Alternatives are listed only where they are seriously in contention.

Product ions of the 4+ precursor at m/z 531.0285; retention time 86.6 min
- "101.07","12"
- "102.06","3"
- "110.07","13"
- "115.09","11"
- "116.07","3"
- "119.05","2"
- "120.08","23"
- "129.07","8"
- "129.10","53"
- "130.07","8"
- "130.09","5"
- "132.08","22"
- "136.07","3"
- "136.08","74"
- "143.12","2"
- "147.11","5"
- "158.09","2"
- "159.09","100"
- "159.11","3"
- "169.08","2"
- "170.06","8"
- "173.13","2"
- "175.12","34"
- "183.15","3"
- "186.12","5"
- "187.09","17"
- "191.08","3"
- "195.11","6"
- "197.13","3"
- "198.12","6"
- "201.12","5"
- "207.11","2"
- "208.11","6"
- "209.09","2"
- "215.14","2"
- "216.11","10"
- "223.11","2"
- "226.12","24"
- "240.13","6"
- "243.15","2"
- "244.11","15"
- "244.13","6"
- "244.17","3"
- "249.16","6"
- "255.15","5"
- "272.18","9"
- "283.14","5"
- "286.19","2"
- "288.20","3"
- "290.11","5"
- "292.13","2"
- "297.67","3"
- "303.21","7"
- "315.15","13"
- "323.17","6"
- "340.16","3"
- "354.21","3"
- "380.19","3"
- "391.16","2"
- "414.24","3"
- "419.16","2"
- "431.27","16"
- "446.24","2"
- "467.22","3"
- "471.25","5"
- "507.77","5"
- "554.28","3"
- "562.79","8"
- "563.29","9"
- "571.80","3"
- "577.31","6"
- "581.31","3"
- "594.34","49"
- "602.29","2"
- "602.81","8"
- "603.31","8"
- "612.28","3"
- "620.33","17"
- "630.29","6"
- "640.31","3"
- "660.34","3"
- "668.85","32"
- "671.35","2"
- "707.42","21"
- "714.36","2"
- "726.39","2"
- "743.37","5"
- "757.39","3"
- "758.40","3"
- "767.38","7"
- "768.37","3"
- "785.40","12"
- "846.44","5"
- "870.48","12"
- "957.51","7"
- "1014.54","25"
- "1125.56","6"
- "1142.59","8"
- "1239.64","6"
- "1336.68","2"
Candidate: AGWLDKNPPQGSYIYQKR (firm, 99%)
Elemental formula: C97H145N27O27 | Monoisotopic mass: 2120.0803 Da | Mass error: +2.2 ppm | Matched intensity: 67% | From protein: Arf-GAP with Rho-GAP domain, ANK repeat and PH domain-containing protein 1 (ARAP1, Q96P48) | Protein positions: 331-348 | Taxon: Homo sapiens | Order not shown by the fragments: A1-G2, L4-K6
Peak labels:
  159.09 imm. W
  136.08 imm. Y
  594.34 y4
  175.12 y1
  668.85 y11^2
  1014.54 y8
  226.12 int(PQ)
  707.42 y5
  620.33 y10^2
  431.27 y3
  244.11 int(GW)
  315.15 b3
  785.40 b7
  101.07 a2
  870.48 y6
  216.11 int(GW-CO)
  563.29 y9-NH3^2
  562.79 y9-H2O^2
  1142.59 y9
  129.07 b2
  303.21 y2
  767.38 b7-H2O
  957.51 y7
  198.12 int(PQ-CO)
  244.13 int(DK)
  630.29 int(PPQGSY)
  195.11 int(PP)
  577.31 y4-NH3
  1239.64 y10
  1125.56 y9-NH3
  323.17 int(PPQ)
  471.25 int(LDKN)
  507.77 y8^2
  283.14 int(PQG)
  467.22 int(PPQGS)
  380.19 int(PPQG)
  414.24 y3-NH3
  554.28 b10^2
  297.67 y4^2
  571.80 y9^2
  757.39 a7
  768.37 b7-NH3
  354.21 y5^2
  660.34 y11-NH3^2
  292.13 int(YQ)
  243.15 int(KN)
  671.35 b6
  446.24 y11^3
  286.19 y2-NH3
  158.09 y1-NH3

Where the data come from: Species: Homo sapiens. PBMCs cultured untreated; cytoplasmic protein fraction isolated, digested and analysed by LC-MS/MS on a Q Exactive high-resolution mass spectrometer. Sample details: material: peripheral blood mononuclear cells; treatment: untreated control; extract: cytoplasmic proteins; method: LC-MS/MS, Q Exactive. Protein cleavage by trypsin. Fragmentation by HCD.